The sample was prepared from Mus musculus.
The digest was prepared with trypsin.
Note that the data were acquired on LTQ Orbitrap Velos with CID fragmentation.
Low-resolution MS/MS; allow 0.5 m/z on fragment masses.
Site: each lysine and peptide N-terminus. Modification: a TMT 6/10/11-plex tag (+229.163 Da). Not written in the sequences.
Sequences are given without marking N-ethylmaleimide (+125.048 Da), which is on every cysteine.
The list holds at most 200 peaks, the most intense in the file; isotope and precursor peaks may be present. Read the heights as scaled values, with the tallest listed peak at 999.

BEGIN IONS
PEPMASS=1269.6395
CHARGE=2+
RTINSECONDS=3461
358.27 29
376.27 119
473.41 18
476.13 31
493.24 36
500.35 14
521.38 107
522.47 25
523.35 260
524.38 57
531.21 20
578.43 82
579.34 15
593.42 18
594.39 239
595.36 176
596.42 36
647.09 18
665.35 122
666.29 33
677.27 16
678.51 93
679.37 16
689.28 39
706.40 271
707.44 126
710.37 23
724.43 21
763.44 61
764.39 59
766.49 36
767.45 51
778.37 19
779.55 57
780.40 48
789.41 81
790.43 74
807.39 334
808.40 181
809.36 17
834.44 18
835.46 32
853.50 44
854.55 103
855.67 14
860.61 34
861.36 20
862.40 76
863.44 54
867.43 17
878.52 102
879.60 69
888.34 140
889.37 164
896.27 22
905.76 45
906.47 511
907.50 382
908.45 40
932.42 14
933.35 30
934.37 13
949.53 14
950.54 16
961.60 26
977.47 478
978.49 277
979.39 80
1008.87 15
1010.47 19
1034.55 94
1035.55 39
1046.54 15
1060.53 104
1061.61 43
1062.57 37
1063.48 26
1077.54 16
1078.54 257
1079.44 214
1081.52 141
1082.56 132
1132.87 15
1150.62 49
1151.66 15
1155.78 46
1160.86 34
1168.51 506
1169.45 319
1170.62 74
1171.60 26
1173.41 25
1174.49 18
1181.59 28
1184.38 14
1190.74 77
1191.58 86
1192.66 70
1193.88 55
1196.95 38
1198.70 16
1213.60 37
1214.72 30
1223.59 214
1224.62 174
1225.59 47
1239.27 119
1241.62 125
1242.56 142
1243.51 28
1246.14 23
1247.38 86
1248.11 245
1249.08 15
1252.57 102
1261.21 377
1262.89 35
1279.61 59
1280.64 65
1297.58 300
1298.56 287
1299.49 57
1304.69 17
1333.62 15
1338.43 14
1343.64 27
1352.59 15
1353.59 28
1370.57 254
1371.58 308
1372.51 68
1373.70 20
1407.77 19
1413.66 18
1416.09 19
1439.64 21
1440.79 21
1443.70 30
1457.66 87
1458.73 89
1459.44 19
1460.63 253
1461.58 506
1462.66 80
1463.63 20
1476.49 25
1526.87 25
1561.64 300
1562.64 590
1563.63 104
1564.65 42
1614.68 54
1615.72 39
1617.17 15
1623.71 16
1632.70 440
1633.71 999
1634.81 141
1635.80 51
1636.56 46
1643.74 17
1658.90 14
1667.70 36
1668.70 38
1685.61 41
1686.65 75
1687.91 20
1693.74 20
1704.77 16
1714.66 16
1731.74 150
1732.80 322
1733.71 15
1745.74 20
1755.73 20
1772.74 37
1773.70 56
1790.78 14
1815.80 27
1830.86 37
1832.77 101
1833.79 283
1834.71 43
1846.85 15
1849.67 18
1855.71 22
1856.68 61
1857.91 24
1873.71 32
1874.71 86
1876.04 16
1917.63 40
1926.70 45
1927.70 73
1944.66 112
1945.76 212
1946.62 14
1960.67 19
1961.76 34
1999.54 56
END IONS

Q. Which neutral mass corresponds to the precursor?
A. From (m/z − 1.00728) × 2 we get 2537.264 Da.

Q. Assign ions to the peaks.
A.
376.27,y1+
493.24,a2+
521.38,b2+
522.47,b2+ iso1
523.35,y2+
524.38,y2+ iso1
578.43,b3+
579.34,b3+ iso1
594.39,y3+
665.35,y4+
666.29,y4+ iso1
689.28,b4-NH3+
706.40,b4+
707.44,b4+ iso1
766.49,y5+
789.41,b5-H2O+
807.39,b5+
808.40,b5+ iso1
835.46,y6-H2O+
853.50,y6+
878.52,a6+
888.34,b6-H2O+
889.37,b6-NH3+
906.47,b6+
907.50,b6+ iso1
977.47,b7+
978.49,b7+ iso1
1060.53,b8-H2O+
1078.54,b8+
1079.44,b8+ iso1
1081.52,y7+
1150.62,y8-H2O+
1151.66,y8-H2O+ iso1
1168.51,y8+
1169.45,y8+ iso1
1213.60,a9+
1223.59,b9-H2O+
1224.62,b9-H2O+ iso1
1241.62,b9+
1279.61,y9-H2O+
1280.64,y9-NH3+
1297.58,y9+
1298.56,y9+ iso1
1353.59,b10-NH3+
1370.57,b10+
1439.64,b11-H2O+
1443.70,y10-NH3+
1457.66,b11+
1458.73,b11+ iso1
1460.63,y10+
1561.64,y11+
1614.68,y12-H2O+
1632.70,y12+
1667.70,b12-H2O+
1731.74,y13+
1755.73,b13-NH3+
1772.74,b13+
1815.80,y14-NH3+
1832.77,y14+
1855.71,b14-H2O+
1856.68,b14-NH3+
1873.71,b14+

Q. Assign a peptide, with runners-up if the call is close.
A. QYGQTVATYESCSTAAFK - almost certain, 99%

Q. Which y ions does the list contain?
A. y1, y2, y3, y4, y5, y6, y7, y8, y9, y10, y11, y12, y13 and y14.